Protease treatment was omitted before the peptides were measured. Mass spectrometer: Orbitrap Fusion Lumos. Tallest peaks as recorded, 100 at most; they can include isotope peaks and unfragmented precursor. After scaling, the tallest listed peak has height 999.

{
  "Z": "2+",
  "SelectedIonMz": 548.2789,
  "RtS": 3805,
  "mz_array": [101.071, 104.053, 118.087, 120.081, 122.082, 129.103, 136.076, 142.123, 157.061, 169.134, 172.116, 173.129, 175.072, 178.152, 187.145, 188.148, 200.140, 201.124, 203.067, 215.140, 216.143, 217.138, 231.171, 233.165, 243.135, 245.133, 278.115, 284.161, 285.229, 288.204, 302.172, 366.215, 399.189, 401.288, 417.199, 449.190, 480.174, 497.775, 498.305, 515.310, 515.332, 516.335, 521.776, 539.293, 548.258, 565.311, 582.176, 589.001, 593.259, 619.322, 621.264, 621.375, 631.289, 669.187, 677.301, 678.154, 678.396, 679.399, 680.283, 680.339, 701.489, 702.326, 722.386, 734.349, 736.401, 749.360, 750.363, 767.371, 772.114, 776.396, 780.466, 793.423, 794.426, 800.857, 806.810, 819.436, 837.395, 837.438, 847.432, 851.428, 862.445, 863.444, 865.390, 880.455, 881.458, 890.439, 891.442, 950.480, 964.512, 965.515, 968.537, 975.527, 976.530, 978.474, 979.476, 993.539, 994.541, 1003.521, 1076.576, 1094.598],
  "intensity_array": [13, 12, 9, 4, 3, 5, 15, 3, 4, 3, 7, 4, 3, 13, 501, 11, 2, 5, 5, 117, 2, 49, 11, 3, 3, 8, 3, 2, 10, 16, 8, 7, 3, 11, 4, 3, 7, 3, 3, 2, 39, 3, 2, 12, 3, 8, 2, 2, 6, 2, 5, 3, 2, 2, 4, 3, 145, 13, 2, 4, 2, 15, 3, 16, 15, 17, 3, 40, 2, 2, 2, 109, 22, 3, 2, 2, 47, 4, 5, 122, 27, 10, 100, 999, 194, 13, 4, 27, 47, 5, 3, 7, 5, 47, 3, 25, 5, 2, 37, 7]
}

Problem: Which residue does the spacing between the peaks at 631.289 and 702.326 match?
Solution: Observed 71.037, residue mass 71.037, matched to alanine (A).

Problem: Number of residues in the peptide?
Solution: Number of residues: 9.

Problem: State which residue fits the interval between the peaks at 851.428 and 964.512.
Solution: Taking the difference yields 113.084, in agreement with leucine or isoleucine (L/I), residue mass 113.084.

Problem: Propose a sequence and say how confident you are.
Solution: MLDDRAYLV (0.99)

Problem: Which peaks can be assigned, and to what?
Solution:
M immonium: 104.053
y1: 118.087
Y immonium: 136.076
a2: 217.138
y2: 231.171
b2: 245.133
y5: 621.375
b5: 631.289
b6: 702.326
y6: 736.401
a7: 837.395
y7: 851.428
b7: 865.390
a8: 950.480
y8: 964.512
y8 13C: 965.515
b8: 978.474
b8 13C: 979.476

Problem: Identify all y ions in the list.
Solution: y1, y2, y5, y6, y7 and y8.

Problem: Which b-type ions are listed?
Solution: b2, b5, b6, b7 and b8.

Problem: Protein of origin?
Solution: Nucleoporin NUP188 (NUP188, Q5SRE5), residues 522 to 530.

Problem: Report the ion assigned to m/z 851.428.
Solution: Ion y7 is the peak at m/z 851.428: the last 7 residues (DDRAYLV), charge 1+.